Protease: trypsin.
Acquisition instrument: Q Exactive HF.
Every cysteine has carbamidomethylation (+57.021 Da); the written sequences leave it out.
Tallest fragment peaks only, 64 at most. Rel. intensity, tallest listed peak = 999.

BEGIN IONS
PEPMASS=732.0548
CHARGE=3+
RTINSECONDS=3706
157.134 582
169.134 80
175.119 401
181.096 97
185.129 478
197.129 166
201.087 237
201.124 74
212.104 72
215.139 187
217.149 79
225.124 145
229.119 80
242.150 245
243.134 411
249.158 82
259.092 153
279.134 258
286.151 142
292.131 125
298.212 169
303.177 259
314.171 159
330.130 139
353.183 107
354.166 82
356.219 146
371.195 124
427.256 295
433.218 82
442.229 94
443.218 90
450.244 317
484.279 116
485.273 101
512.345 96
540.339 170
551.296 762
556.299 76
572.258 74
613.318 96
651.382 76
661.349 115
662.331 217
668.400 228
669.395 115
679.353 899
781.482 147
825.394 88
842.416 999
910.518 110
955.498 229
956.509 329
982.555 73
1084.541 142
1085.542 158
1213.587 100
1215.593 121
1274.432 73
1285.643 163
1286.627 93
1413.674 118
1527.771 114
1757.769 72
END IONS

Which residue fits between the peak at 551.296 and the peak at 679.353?
A difference of 128.057 is observed; it matches glutamine (Q), residue mass 128.059.

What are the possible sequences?
ALLELQLEAEELYQTFQR
Certainty: secure, 99%

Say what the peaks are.
a2 at 157.134; y1 at 175.119; b2 at 185.129; internal EA at 201.087; internal LE-CO at 215.139; internal LE-H2O at 225.124; internal LQ at 242.150; internal LE at 243.134; internal EE at 259.092; y2-NH3 at 286.151; internal YQ at 292.131; b3 at 298.212; y2 at 303.177; internal LEA at 314.171; internal EAE at 330.130; internal ELQ-H2O at 353.183; internal LLE at 356.219; internal ELQ at 371.195; b4 at 427.256; y3-NH3 at 433.218; internal QLEA at 442.229; y3 at 450.244; internal LELQ at 484.279; a5 at 512.345; b5 at 540.339; y4 at 551.296; y5-H2O at 661.349; y5-NH3 at 662.331; b6 at 668.400; y5 at 679.353; b7 at 781.482; y6-NH3 at 825.394; y6 at 842.416; b8 at 910.518; y7 at 955.498; y8 at 1084.541; y8 M+1 at 1085.542; y9 at 1213.587; y11 at 1413.674